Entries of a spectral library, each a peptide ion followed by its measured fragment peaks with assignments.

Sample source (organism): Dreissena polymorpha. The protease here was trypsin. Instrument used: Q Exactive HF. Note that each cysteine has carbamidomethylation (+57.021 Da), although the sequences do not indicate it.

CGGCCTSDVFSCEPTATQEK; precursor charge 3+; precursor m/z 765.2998
181.0970 46 int. PT-H2O
187.1068 36
199.0713 39
199.1073 38 int. PT
207.1118 44 int. FS-CO
213.3318 67
218.0591 40 b2
230.1132 45 int. TQ
235.1070 52 int. FS
248.0705 102 int. SC
252.1340 57
258.1084 41 int. QE
258.1443 71 y2-H2O
262.0854 70 int. CT
275.0797 97 b3
276.1557 71 y2
286.1047 60
290.0801 109 int. CE
292.1053 81
303.0935 88
344.1013 37
348.5982 41
353.1798 46
359.1558 35 int. TQE
371.1923 41 int. PTAT
374.1026 21
377.1172 94
386.2028 62 y3-H2O
387.1852 84 y3-NH3
387.7015 139 y7++
404.2161 63 y3
407.1165 49 a4
435.1115 133 b4
440.6238 21
449.6290 43
452.1375 45
464.1446 34 int. CTSD
464.2155 45
482.2178 32
499.2508 46 int. PTATQ
504.1329 48
505.2607 196 y4
576.3008 150 y5
588.1593 21
595.1434 76 b5
628.2896 59 int. PTATQE
677.3506 143 y6
678.1772 38 b6-H2O
756.3875 107 y7-H2O
774.3992 999 y7
880.2361 57 b8-H2O
885.4270 94 y8-H2O
888.2895 37
898.2498 462 b8
900.2452 47
903.4411 134 y8
961.2957 22
969.3300 47
979.3000 69 b9-H2O
997.3177 195 b9
1063.4720 149 y9
1132.4938 20 y10-H2O
1150.5032 199 y10
1297.5670 66 y11
Certainty: 0.99

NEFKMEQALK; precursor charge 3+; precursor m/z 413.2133
86.0968 470 L/I immonium
87.0556 189 a1
88.0399 96
101.0712 149 Q immonium
102.0553 250 E immonium
104.0532 199 M immonium
110.0716 160
112.0868 33
113.0712 27
120.0810 571 F immonium
129.1023 999 y1-H2O
130.0501 32
130.0641 30
130.0863 362 y1-NH3
136.0760 161
139.0504 35
145.0609 32
147.1126 505 y1
157.0609 45
157.1338 43
158.0920 37
175.1193 204
181.0618 29
184.0805 32
185.0551 31
185.1652 32
187.1439 416
199.0708 38
201.1223 28
213.3071 174
215.1391 85
216.0976 85 a2
226.0816 39 b2-H2O
235.1076 27
244.0923 33 b2
260.1963 111 y2
269.0922 51
294.1815 85
301.1409 41
311.1023 103
311.1381 37
324.1637 34
331.2340 168 y3
357.1031 33
389.1458 40
407.2125 32 p-H2O+++
415.7274 90 y7-NH3++
424.2425 33 y7++
424.7409 79
425.2229 39
426.2009 51
441.2806 33 y4-H2O
442.2657 113 y4-NH3
459.2951 35 y4
460.1853 29 int. MEQA
480.7458 31
536.2601 38
539.3000 38
553.2960 45 y9-H2O++
588.3369 41 y5
609.3338 119
610.3372 231
687.3040 27
719.3784 168 y6
Certainty: 0.99